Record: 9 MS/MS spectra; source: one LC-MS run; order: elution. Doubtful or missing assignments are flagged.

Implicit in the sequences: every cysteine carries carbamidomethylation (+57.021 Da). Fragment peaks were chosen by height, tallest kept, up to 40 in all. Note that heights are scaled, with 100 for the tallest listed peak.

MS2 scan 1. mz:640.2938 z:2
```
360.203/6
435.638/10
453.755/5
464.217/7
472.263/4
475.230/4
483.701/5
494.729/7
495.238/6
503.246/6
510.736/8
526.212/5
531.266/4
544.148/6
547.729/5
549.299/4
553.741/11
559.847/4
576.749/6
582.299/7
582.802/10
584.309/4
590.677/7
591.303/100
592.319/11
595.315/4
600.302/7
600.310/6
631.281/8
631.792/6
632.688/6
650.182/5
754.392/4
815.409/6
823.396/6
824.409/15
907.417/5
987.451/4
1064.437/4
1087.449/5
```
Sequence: SSTPPRQS(ph)PSR
Confidence: 0.75
Runners-up: SSTPPRQSPS(ph)R (0.15)
The fragments leave the site open.
Protein match: Serine/arginine repetitive matrix protein 2 (SRRM2, Q9UQ35)
Protein positions: 901-911
Taxon: Homo sapiens
Marked peaks (top candidate):
526.212	y4+
907.417	y7+
754.392	b7+
987.451	y8-NH3+
453.755	y8-H3PO4++
823.396	b8-H3PO4+
1087.449	b10-H2O+
591.303	precursor-H3PO4++
631.281	precursor-H2O++
631.792	precursor-NH3++

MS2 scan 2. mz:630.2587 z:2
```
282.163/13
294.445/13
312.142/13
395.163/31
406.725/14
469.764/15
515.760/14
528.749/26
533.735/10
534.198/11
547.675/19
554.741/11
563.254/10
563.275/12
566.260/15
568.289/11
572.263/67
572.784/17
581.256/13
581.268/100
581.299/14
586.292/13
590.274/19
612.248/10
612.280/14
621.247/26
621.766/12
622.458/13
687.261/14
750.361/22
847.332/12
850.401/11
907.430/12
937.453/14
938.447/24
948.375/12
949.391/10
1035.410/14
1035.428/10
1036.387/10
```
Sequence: SHSTYSST(ph)PGR
Confidence: 0.40
Runners-up: SHSTYSS(ph)TPGR (0.30); SHSTYS(ph)STPGR (0.15)
The fragments leave the site open.
Protein match: Nucleosome-remodeling factor subunit BPTF (BPTF, Q12830)
Protein positions: 196-206
Taxon: Homo sapiens
Marked peaks (top candidate):
847.332	y7+
948.375	y8+
1035.410	y9+
586.292	y6-H3PO4+
850.401	y8-H3PO4+
937.453	y9-H3PO4+
395.163	b4-H2O+
534.198	b10-H2O++
581.268	precursor-H3PO4++
621.247	precursor-H2O++

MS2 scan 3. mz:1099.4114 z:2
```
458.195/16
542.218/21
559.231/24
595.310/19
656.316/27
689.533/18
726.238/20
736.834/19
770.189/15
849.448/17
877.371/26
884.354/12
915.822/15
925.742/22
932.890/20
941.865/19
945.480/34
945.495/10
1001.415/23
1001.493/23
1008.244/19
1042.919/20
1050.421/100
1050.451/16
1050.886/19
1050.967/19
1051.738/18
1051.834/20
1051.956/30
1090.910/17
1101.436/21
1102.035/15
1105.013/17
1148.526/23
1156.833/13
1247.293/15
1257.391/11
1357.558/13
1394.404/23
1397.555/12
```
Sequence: DSNELS(ph)DSAGEEDS(ph)ADLKR
Confidence: 0.35
Runners-up: DS(ph)NELSDSAGEEDS(ph)ADLKR (0.15)
The fragments leave the site open.
Marked peaks (top candidate):
1357.558	y12+
559.231	b5+
726.238	b6+
542.218	b5-NH3+
1050.421	precursor-H3PO4++
1090.910	precursor-NH3++

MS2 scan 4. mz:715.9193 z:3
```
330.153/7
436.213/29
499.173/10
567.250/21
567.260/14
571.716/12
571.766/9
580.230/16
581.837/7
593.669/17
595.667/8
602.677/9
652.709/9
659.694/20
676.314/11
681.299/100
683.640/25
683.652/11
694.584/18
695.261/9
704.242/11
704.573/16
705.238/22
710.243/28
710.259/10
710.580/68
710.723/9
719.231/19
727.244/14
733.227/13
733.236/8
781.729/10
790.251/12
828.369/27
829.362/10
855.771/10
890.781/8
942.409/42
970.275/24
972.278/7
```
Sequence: GGHMDDGGY(ph)SM(ox)NFNMSSSR
Confidence: 0.90
Runners-up: none
Modifications: phosphorylation on Y9 and oxidation on M11
Calculated monoisotopic mass: 2144.7387 Da
Explained intensity: 67%
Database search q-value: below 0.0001
Marked peaks:
436.213	y4+
567.260	y5+
681.299	y6+
828.369	y7+
942.409	y8+
710.259	y11++
727.244	b8+
970.275	b9+
602.677	b11++
659.694	b12++
733.227	b13++
790.251	b14++
855.771	b15++
580.230	y10-NH3++
593.669	b11-H2O++
781.729	b14-NH3++
890.781	b16-NH3++
694.584	precursor-CH4SO+++
710.243	precursor-NH3+++
710.580	precursor-NH3+++ M+1

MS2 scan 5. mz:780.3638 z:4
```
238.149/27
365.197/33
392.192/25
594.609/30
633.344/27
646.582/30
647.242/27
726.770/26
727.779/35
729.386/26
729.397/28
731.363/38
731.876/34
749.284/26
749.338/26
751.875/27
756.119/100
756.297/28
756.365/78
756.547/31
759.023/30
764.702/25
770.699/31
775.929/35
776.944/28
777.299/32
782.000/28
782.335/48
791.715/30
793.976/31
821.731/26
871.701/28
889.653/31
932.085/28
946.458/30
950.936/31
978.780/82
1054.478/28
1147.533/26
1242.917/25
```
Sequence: ALAAGADS(ph)PKTEEARPSPAPGPGT(ph)PTGTPTR
Confidence: 0.30
Runners-up: ALAAGADSPKTEEARPS(ph)PAPGPGT(ph)PTGTPTR (0.15); ALAAGADS(ph)PKTEEARPS(ph)PAPGPGTPTGTPTR (0.10)
The fragments leave the site open.
Marked peaks (top candidate):
729.386	y7+
365.197	y7++
978.780	y29+++
950.936	b19++

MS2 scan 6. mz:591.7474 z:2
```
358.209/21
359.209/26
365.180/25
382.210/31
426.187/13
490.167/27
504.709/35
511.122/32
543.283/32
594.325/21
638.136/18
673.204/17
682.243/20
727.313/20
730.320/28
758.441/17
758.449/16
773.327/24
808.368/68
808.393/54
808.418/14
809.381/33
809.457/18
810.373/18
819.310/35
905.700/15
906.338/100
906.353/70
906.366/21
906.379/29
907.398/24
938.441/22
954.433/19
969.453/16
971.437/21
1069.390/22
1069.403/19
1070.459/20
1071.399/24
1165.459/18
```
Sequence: IYSYMS(ph)PNK
Confidence: 0.98
Runners-up: none
Modifications: phosphorylation on S6
Calculated monoisotopic mass: 1181.4828 Da
Explained intensity: 26%
Protein match: N-lysine methyltransferase KMT5A (KMT5A, Q9NQR1)
Protein positions: 95-103
Taxon: Homo sapiens
Marked peaks:
358.209	y3+
819.310	y6+
906.338	y7+
1069.403	y8+
808.368	y7-H3PO4+
971.437	y8-H3PO4+
727.313	b6-H3PO4+

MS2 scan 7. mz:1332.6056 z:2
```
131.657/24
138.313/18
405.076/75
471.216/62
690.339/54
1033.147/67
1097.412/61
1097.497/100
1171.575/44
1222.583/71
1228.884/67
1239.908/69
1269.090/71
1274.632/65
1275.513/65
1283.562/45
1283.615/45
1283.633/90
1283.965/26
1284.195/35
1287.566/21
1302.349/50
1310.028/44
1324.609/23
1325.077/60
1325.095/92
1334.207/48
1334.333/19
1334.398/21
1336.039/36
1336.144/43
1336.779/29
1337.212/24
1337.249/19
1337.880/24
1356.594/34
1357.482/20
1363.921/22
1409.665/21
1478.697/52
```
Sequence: AGDNIPEEQPVASTPTTVS(ph)DGENKK
Confidence: 0.50
Runners-up: none
Marked peaks:
690.339	y6+
1356.594	y12+
1097.497	y20++
471.216	b5+
1409.665	b14+
1283.615	precursor-H3PO4++

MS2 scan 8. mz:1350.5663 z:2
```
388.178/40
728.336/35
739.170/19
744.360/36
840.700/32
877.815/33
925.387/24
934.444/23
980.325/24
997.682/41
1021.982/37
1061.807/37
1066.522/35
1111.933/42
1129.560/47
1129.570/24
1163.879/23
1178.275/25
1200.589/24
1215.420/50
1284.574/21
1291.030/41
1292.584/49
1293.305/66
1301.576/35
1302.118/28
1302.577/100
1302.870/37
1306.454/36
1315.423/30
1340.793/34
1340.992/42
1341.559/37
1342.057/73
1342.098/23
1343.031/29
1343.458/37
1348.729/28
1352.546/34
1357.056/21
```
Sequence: QSATNLESEEDS(ph)EAPVDSTLNNNR
Confidence: 0.35
Runners-up: QSATNLES(ph)EEDSEAPVDSTLNNNR (0.20)
The fragments leave the site open.
Marked peaks (top candidate):
1129.560	y10+
1200.589	y11+
388.178	b4+
744.360	b7+
1301.576	precursor-H3PO4++
1341.559	precursor-H2O++
1342.057	precursor-NH3++

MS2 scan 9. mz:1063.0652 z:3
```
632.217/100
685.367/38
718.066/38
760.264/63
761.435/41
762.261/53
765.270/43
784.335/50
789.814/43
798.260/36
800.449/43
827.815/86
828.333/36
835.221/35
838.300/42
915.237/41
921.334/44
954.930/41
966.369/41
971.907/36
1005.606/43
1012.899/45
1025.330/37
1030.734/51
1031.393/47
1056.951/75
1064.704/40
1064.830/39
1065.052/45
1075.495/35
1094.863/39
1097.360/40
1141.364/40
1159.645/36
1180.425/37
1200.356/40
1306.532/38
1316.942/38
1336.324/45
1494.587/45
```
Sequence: NHS(ph)VNEEEQEEQGEGS(ph)EDEWEQVGPR
Confidence: 0.60
Runners-up: none
Marked peaks:
685.367	y6+
827.815	y14++
632.217	b5+
971.907	y17-H3PO4++

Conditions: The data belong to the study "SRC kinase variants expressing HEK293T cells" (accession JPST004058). The sample originates from Homo sapiens. HEK293T cells expressing GFP-fused SRC kinase domain variants were compared with GFP-only control cells. Phosphopeptides were enriched and analysed by phosphoproteomics to study the effects of the variants. Experimental condition: strain: HEK293T; material: cell lysate; extract: TiO2 phosphopeptide enrichment. Digest: trypsin.